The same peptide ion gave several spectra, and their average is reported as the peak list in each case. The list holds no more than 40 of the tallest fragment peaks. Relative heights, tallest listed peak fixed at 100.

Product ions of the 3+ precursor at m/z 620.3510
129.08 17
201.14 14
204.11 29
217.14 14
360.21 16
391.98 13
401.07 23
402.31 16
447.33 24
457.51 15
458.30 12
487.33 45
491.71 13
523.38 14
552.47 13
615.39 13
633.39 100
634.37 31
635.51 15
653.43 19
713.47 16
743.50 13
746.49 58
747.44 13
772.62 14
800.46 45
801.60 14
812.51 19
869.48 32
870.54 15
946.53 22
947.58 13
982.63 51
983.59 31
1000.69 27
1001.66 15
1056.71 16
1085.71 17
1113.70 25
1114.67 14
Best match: GRPQLTFISILGESGVGK
Estimated confidence: confident, 99%
Chemical formula: C83H139N23O25 | Theoretical neutral mass: 1858.0312 Da | Intensity explained: 68% | Residues whose order the peaks leave open: G1-L5, G12-E13, G15-V16, G17-K18
Assigned peaks:
y(2): 204.11
y(4): 360.21
y(5): 447.33
y(7): 633.39
y(8): 746.49
y(10): 946.53
b(5): 552.47
b(6): 653.43
b(7): 800.46
b(7)++: 401.07
b(8)++: 457.51
b(9): 1000.69
b(10): 1113.70
y(1)-H2O: 129.08
y(7)-H2O: 615.39
b(9)-H2O: 982.63
y(7) isotope: 634.37
y(8) isotope: 747.44
b(7) isotope: 801.60
y(10) isotope: 947.58
b(9)-H2O isotope: 983.59
b(9) isotope: 1001.66
b(10) isotope: 1114.67

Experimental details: Sampled organism(s): Zea mays. Fragmentation | HCD. Fragment tolerance: 0.5 m/z.